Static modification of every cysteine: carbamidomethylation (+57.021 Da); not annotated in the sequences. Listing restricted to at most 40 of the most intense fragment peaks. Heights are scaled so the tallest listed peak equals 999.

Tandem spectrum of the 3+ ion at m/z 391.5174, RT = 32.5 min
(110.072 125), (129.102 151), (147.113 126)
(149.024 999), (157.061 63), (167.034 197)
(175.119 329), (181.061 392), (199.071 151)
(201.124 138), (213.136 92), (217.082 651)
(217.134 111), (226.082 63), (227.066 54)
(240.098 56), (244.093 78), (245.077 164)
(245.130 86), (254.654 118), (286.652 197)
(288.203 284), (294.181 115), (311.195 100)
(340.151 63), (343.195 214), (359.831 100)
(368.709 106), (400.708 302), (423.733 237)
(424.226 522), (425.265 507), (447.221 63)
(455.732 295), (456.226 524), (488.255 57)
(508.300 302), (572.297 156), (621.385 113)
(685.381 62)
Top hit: DEQDLM[+15.9949]HIR - 0.99
Chemical formula: C47H77N15O18S
Monoisotopic mass: 1171.5292 Da
Interpreted peaks: 110.07 Imm-H, 175.12 y1, 213.14 y3++, 217.08 a2, 227.07 b2-H2O, 244.09 internal QD, 245.08 b2, 254.65 y4-CH4SO++, 286.65 y4++, 288.20 y2, 311.20 y5-CH4SO++, 343.20 y5++, 368.71 y6-CH4SO++, 400.71 y6++, 425.27 y3, 455.73 y7-H2O++, 456.23 y7-NH3++, 508.30 y4-CH4SO, 572.30 y4, 621.39 y5-CH4SO, 685.38 y5

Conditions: organism=Homo sapiens. Peptides were generated by digestion with trypsin. The spectra were recorded with HCD fragmentation.